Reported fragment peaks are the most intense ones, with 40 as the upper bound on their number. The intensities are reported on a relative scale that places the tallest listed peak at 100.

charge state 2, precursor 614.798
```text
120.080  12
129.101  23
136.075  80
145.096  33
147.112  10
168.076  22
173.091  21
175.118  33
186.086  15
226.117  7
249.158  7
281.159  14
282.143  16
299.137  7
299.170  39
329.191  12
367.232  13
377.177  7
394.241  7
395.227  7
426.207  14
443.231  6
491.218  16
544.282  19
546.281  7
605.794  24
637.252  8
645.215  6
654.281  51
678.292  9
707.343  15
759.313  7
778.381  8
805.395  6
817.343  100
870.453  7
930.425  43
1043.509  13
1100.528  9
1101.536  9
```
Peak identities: y1 +R 175.12 | y3 +SD 377.18 | y4 +N 491.22 | y5 +Y 654.28 | y6 +Y 817.34 | y7 +I 930.43 | y8 +L 1043.51 | y9 +G 1100.53 | b2 +QG 186.09 | b3 +L 299.17 | y5-17 637.25 | b2-18 168.08 | b3-18 281.16 | b3-17 282.14 | b4-18 394.24 | b4-17 395.23 | precursor-18^2 605.79 | Y immonium 136.08 | y9 13C 1101.54
Call: QGLIYYNSDR, probability 99%
PTMs: none
Elemental formula: C54H81N15O18
Protein: Tetratricopeptide TPR_2 repeat protein (Fjoh_2246, A5FHQ3)
Position in protein: 654-663
Protein's organism: Flavobacterium johnsoniae
Measured neutral mass: 1227.581 Da
Residues the ladder does not order: S8-D9

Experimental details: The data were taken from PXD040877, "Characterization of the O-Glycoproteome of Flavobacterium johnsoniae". Material from Flavobacterium johnsoniae UW101 was analysed. Proteins were cut into peptides with trypsin. Measured on Orbitrap Fusion Lumos.